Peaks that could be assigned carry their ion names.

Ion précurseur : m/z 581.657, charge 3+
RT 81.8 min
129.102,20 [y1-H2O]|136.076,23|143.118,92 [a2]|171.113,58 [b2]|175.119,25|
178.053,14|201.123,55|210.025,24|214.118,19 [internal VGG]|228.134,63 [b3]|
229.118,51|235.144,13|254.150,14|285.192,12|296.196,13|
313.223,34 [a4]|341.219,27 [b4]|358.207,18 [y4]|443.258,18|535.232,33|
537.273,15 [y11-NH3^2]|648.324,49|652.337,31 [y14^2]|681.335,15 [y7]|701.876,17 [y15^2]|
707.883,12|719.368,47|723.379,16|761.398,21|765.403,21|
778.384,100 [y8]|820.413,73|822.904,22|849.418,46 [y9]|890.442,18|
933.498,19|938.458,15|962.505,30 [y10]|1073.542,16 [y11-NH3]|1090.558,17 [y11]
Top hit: AVGLVGGVQLAPHADGPGK [0.99]
Elemental formula: C77H127N23O23 | Theoretical neutral mass: 1741.9475 Da | Matched intensity: 50% | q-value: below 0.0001 | From protein: Probable pyridoxal-dependent aminotransferase (PA5313, Q9HTP1) | Observed mass: 1741.949 Da | Stretches of unproven order: A1-V2, G6-V8, H13-D15, G16-K19

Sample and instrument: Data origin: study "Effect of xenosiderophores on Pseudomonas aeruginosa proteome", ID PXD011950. Origin (species): Pseudomonas aeruginosa PAO1. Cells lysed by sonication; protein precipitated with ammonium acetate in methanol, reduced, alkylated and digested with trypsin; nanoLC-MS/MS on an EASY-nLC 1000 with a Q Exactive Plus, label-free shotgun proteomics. Conditions of this sample: strain: PAO1; material: cell lysate; medium: iron-starvation medium. Protein cleavage by trypsin.